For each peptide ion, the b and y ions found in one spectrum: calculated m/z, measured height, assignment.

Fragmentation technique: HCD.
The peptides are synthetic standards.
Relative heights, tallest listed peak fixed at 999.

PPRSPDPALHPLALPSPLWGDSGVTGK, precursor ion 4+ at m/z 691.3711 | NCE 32
peak 147.1128 / 52 = y1;
peak 204.1343 / 90 = y2;
peak 305.1819 / 251 = y3;
peak 325.6665 / 78 = b6(2+);
peak 351.2139 / 10 = b3;
peak 404.2504 / 37 = y4;
peak 409.7114 / 9 = b8(2+);
peak 438.2459 / 12 = b4;
peak 450.5823 / 121 = b13(3+);
peak 453.7194 / 120 = y9(2+);
peak 461.2718 / 81 = y5;
peak 466.2534 / 21 = b9(2+);
peak 488.2770 / 95 = b14(3+);
peak 520.6279 / 21 = b15(3+);
peak 534.7829 / 178 = b10(2+);
peak 548.3038 / 210 = y6;
peak 549.6386 / 52 = b16(3+);
peak 558.7878 / 295 = y11(2+);
peak 581.9896 / 28 = b17(3+);
peak 583.3093 / 34 = b11(2+);
peak 611.3282 / 8 = y18(3+);
peak 639.8513 / 105 = b12(2+);
peak 650.3256 / 285 = b6;
peak 650.8303 / 17 = y13(2+);
peak 663.3308 / 155 = y7;
peak 675.3699 / 400 = b13(2+);
peak 681.7107 / 40 = b19(3+);
peak 720.3522 / 889 = y8;
peak 731.9119 / 999 = b14(2+);
peak 743.3952 / 396 = y22(3+);
peak 780.4383 / 40 = b15(2+);
peak 818.4155 / 17 = b8;
peak 823.9543 / 698 = b16(2+);
peak 872.4807 / 31 = b17(2+);
peak 906.4316 / 719 = y9;
peak 929.0227 / 443 = b18(2+);
peak 931.4996 / 79 = b9;
peak 1019.5156 / 103 = y10;
peak 1068.5585 / 93 = b10;
peak 1116.5684 / 89 = y11;
peak 1203.6005 / 16 = y12;
peak 1229.6475 / 14 = b24(2+);
peak 1300.6532 / 10 = y13;
peak 1462.8165 / 30 = b14

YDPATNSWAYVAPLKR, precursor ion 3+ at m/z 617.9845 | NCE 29
peak 175.1190 / 88 = y1;
peak 257.1790 / 138 = y4(2+);
peak 279.0975 / 266 = b2;
peak 292.6976 / 141 = y5(2+);
peak 303.2139 / 11 = y2;
peak 342.2318 / 54 = y6(2+);
peak 416.2980 / 26 = y3;
peak 423.7634 / 91 = y7(2+);
peak 447.1874 / 10 = b4;
peak 459.2820 / 49 = y8(2+);
peak 513.3508 / 572 = y4;
peak 552.3217 / 43 = y9(2+);
peak 584.3879 / 574 = y5;
peak 595.8376 / 68 = y10(2+);
peak 652.8591 / 96 = y11(2+);
peak 683.4563 / 361 = y6;
peak 703.3830 / 326 = y12(2+);
peak 738.9016 / 236 = y13(2+);
peak 787.4279 / 999 = y14(2+);
peak 844.9414 / 67 = y15(2+);
peak 846.5196 / 384 = y7;
peak 917.5567 / 349 = y8;
peak 1006.4265 / 13 = b9;
peak 1103.6360 / 95 = y9;
peak 1190.6681 / 76 = y10;
peak 1304.7109 / 42 = y11;
peak 1405.7587 / 24 = y12;
peak 1476.7958 / 9 = y13

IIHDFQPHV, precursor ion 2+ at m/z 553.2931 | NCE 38
peak 118.0863 / 64 = y1;
peak 227.1754 / 80 = b2;
peak 255.1452 / 537 = y2;
peak 352.1979 / 999 = y3;
peak 364.2343 / 153 = b3;
peak 440.2090 / 349 = y7(2+);
peak 479.2613 / 96 = b4;
peak 626.3297 / 88 = b5;
peak 627.3250 / 165 = y5;
peak 742.3519 / 301 = y6;
peak 754.3882 / 74 = b6;
peak 879.4108 / 224 = y7

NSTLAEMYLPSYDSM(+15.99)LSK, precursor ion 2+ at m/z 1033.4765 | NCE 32
peak 147.1128 / 52 = y1;
peak 202.0822 / 267 = b2;
peak 303.1299 / 97 = b3;
peak 487.2511 / 69 = b5;
peak 581.2963 / 209 = y5;
peak 747.3342 / 68 = b7;
peak 1043.4714 / 999 = y9;
peak 1156.5554 / 211 = y10;
peak 1319.6188 / 80 = y11

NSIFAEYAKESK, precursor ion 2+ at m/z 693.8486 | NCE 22
peak 147.1128 / 56 = y1;
peak 202.0822 / 235 = b2;
peak 234.1448 / 270 = y2;
peak 315.1663 / 531 = b3;
peak 363.1874 / 82 = y3;
peak 363.1951 / 82 = y6(2+);
peak 462.2347 / 107 = b4;
peak 491.2824 / 96 = y4;
peak 533.2719 / 45 = b5;
peak 536.7691 / 108 = y9(2+);
peak 562.3195 / 85 = y5;
peak 593.3112 / 339 = y10(2+);
peak 636.8271 / 197 = y11(2+);
peak 662.3144 / 39 = b6;
peak 725.3828 / 229 = y6;
peak 825.3777 / 17 = b7;
peak 854.4254 / 261 = y7;
peak 896.4149 / 20 = b8;
peak 925.4625 / 487 = y8;
peak 1072.5310 / 999 = y9;
peak 1153.5524 / 180 = b10;
peak 1185.6150 / 107 = y10;
peak 1240.5845 / 43 = b11

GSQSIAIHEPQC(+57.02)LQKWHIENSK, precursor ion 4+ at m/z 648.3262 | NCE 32
peak 145.0608 / 271 = b2;
peak 147.1128 / 255 = y1;
peak 234.1448 / 118 = y2;
peak 243.1293 / 75 = y6(3+);
peak 273.1194 / 65 = b3;
peak 348.1878 / 165 = y3;
peak 360.1514 / 98 = b4;
peak 364.1903 / 76 = y6(2+);
peak 477.2303 / 230 = y4;
peak 521.2775 / 156 = y8(2+);
peak 556.6156 / 146 = y13(3+);
peak 590.3144 / 224 = y5;
peak 645.3161 / 621 = y15(3+);
peak 683.0108 / 123 = y16(3+);
peak 706.6898 / 476 = y17(3+);
peak 727.3734 / 283 = y6;
peak 744.3845 / 362 = y18(3+);
peak 773.3952 / 999 = y19(3+);
peak 834.4197 / 999 = y13(2+);
peak 898.9410 / 304 = y14(2+);
peak 913.4526 / 252 = y7;
peak 923.4581 / 102 = b9;
peak 967.4705 / 483 = y15(2+);
peak 1024.0126 / 97 = y16(2+);
peak 1059.5311 / 114 = y17(2+)

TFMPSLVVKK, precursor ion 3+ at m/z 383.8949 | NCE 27
peak 147.1128 / 215 = y1;
peak 237.1759 / 41 = y4(2+);
peak 249.1234 / 387 = b2;
peak 275.2078 / 166 = y2;
peak 293.7180 / 15 = y5(2+);
peak 337.2340 / 19 = y6(2+);
peak 374.2762 / 204 = y3;
peak 380.1638 / 63 = b3;
peak 385.7604 / 999 = y7(2+);
peak 451.2806 / 275 = y8(2+);
peak 473.3446 / 251 = y4;
peak 524.8148 / 18 = y9(2+);
peak 564.2487 / 23 = b5;
peak 586.4286 / 155 = y5;
peak 673.4607 / 292 = y6;
peak 677.3327 / 13 = b6;
peak 770.5134 / 607 = y7

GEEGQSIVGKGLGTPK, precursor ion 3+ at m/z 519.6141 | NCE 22
peak 187.0713 / 327 = b2;
peak 244.1656 / 13 = y2;
peak 316.1139 / 52 = b3;
peak 350.7213 / 2 = y7(2+);
peak 373.1354 / 8 = b4;
peak 379.2320 / 43 = y8(2+);
peak 402.2347 / 14 = y4;
peak 428.7662 / 48 = y9(2+);
peak 485.3082 / 18 = y10(2+);
peak 501.1940 / 8 = b5;
peak 528.8242 / 85 = y11(2+);
peak 572.3402 / 17 = y6;
peak 588.2260 / 4 = b6;
peak 592.8535 / 46 = y12(2+);
peak 621.3643 / 436 = y13(2+);
peak 685.8856 / 999 = y14(2+);
peak 701.3101 / 3 = b7;
peak 757.4567 / 8 = y8;
peak 800.3785 / 2 = b8;
peak 856.5251 / 7 = y9

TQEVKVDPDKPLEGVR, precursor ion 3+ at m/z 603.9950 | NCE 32
peak 175.1190 / 76 = y1;
peak 230.1135 / 273 = b2;
peak 274.1874 / 5 = y2;
peak 331.2088 / 128 = y3;
peak 335.6978 / 211 = y6(2+);
peak 343.1976 / 77 = b6(2+);
peak 359.1561 / 190 = b3;
peak 399.7452 / 115 = y7(2+);
peak 457.2587 / 8 = y8(2+);
peak 458.2245 / 64 = b4;
peak 460.2514 / 120 = y4;
peak 505.7851 / 421 = y9(2+);
peak 563.2986 / 45 = y10(2+);
peak 573.3355 / 154 = y5;
peak 586.3195 / 55 = b5;
peak 612.8328 / 55 = y11(2+);
peak 619.3248 / 7 = b11(2+);
peak 670.3882 / 999 = y6;
peak 676.8802 / 140 = y12(2+);
peak 685.3879 / 62 = b6;
peak 726.4145 / 130 = y13(2+);
peak 790.9358 / 217 = y14(2+);
peak 798.4832 / 135 = y7;
peak 800.4149 / 281 = b7;
peak 913.5101 / 45 = y8;
peak 1010.5629 / 202 = y9;
peak 1012.4946 / 57 = b9;
peak 1125.5898 / 62 = y10;
peak 1140.5895 / 19 = b10;
peak 1224.6583 / 33 = y11